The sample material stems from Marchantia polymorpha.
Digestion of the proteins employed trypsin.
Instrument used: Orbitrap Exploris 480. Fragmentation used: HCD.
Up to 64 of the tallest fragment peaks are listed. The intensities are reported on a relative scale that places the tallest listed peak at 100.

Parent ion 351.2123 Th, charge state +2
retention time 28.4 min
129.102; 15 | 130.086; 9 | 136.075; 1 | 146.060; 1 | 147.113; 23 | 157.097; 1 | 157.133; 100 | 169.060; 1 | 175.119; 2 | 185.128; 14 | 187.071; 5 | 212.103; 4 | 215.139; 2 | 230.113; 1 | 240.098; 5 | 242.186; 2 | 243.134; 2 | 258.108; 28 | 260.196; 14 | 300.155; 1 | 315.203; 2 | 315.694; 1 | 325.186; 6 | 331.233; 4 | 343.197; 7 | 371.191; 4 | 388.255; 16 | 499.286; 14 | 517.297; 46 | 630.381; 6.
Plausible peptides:
* AIEGAIK	toss-up, 50%
* ALEGALK	toss-up, 50%
Leucine and isoleucine cannot be told apart here.
Annotated peaks (first sequence):
ion	m/z
y1	147.11
y2	260.20
y3	331.23
y4	388.26
y5	517.30
y6	630.38
y6²⁺	315.69
b2	185.13
b4	371.19
y1-H2O	129.10
y1-NH3	130.09
y2-H2O	242.19
y5-H2O	499.29
a2	157.13
a4	343.20
internal EG-H2O	169.06
internal EG	187.07
internal IE-CO	215.14
internal EGA-H2O	240.10
internal IE	243.13
internal EGA	258.11
internal IEG	300.16